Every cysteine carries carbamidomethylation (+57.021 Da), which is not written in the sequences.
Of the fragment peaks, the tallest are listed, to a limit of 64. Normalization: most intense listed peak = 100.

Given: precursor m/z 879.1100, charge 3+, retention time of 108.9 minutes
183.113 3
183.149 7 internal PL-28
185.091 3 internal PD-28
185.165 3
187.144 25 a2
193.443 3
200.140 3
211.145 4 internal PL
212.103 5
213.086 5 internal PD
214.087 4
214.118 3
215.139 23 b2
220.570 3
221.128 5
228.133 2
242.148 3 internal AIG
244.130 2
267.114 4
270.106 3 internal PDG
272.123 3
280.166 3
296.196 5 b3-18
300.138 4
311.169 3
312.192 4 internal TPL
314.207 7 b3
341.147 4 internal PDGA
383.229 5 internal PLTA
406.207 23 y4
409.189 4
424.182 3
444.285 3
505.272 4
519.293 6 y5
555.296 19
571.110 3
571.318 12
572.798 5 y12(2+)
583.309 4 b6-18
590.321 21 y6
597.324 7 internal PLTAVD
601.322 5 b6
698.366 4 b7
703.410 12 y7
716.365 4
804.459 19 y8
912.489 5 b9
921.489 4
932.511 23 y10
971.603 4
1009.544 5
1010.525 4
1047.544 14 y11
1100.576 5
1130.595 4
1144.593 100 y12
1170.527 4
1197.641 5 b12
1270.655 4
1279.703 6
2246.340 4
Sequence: TLVADTPLTAVDFM(ox)PDGATLAIGSSR (confidence 90%)
Error: -4.9 ppm
Intensity explained: 70%
From protein: Protein NEDD1 (NEDD1, Q8NHV4)
Position in protein: 244-269
Species: Homo sapiens
Precursor neutral mass: 2634.308 Da
Residues the ladder does not order: T1-L2, A4-T6, L8-T9, A10-D12, F13-M14, G17-A18, G23-R26

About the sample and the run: The sample was prepared from Homo sapiens. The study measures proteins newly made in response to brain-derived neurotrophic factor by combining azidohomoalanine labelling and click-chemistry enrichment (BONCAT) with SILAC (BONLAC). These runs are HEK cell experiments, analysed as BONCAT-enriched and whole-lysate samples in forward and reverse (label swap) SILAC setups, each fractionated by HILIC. Recorded for this sample: material: cultured cells; fraction: HILIC fraction 10. Cleavage enzyme: trypsin. Ions fragmented via HCD.